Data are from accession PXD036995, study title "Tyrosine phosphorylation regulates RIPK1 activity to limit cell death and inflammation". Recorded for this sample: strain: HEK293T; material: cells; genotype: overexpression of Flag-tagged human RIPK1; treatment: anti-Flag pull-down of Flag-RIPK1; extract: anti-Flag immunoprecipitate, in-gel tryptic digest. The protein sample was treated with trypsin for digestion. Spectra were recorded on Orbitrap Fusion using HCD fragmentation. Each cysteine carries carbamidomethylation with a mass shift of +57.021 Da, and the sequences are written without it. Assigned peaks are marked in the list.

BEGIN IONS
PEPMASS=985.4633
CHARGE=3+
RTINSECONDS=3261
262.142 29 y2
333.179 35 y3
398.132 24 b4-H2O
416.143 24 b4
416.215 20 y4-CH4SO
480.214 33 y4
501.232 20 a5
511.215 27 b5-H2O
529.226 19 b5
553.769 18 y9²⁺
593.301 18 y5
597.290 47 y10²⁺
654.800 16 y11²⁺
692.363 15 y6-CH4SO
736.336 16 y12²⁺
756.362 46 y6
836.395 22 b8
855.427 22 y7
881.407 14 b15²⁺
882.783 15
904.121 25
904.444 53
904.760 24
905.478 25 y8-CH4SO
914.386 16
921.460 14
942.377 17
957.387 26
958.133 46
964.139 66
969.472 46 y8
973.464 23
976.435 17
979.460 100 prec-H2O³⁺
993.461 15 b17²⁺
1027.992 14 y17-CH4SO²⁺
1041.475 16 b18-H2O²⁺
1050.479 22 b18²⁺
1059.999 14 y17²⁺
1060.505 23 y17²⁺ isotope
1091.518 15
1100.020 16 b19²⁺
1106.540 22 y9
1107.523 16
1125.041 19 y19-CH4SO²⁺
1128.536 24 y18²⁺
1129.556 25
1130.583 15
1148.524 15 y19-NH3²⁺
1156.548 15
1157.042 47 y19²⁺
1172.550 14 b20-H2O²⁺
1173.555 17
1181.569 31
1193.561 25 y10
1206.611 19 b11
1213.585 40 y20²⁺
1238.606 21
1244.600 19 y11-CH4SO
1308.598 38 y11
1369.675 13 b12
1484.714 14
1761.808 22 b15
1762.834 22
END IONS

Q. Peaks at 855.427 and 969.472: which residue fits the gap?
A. That is a gap of 114.045, so it matches asparagine (N) (residue mass 114.043).

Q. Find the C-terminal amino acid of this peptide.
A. K (lysine).

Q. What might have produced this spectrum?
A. EDGNILGHKLEYNYN[+0.9840]SHNVYIM[+15.9949]ADK [secure, 98%]

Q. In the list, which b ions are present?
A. b4, b5, b8, b11, b12, b15, b17, b18 and b19.